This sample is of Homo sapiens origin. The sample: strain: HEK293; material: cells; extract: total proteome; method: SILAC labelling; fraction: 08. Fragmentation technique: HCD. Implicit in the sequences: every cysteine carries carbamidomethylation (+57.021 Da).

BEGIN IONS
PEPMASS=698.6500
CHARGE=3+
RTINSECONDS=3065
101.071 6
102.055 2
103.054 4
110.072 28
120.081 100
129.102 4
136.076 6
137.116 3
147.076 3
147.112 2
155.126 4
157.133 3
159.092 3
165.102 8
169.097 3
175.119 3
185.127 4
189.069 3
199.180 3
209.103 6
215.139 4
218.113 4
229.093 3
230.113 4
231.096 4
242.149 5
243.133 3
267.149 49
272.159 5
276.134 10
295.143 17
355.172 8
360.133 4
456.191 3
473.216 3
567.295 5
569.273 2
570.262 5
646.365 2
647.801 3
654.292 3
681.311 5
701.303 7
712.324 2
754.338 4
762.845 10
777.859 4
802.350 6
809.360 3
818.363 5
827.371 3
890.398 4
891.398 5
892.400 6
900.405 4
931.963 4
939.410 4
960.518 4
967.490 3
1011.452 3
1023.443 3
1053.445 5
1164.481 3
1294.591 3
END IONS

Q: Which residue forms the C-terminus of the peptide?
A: Residue: glutamine (Q).

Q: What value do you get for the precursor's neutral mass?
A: Mass (neutral) 2092.928 Da, computed as (m/z − 1.00728) × 3.

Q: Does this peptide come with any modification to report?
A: None to report.

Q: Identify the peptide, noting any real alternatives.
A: FFFQTELQNHTMSQHAQ
Match probability: 90%
Other possibilities: n/a

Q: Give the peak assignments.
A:
immonium Q	101.071
immonium E	102.055
immonium H	110.072
immonium F	120.081
y_1	147.076
internal HA	209.103
internal EL-CO	215.139
y_2	218.113
internal QT	230.113
internal TE	231.096
internal LQ	242.149
internal EL	243.133
a_2	267.149
internal FQ	276.134
b_2	295.143
y_3	355.172
y_11++	647.801
b_5-NH3	654.292
y_6	701.303
y_12++	712.324
b_12-NH3++	754.338
b_12++	762.845
y_7	802.350
y_14-NH3++	818.363
y_15-H2O++	891.398
y_15++	900.405
y_8	939.410
y_9	1053.445
y_10-NH3	1164.481
y_11	1294.591

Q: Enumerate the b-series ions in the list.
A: b2 and b12.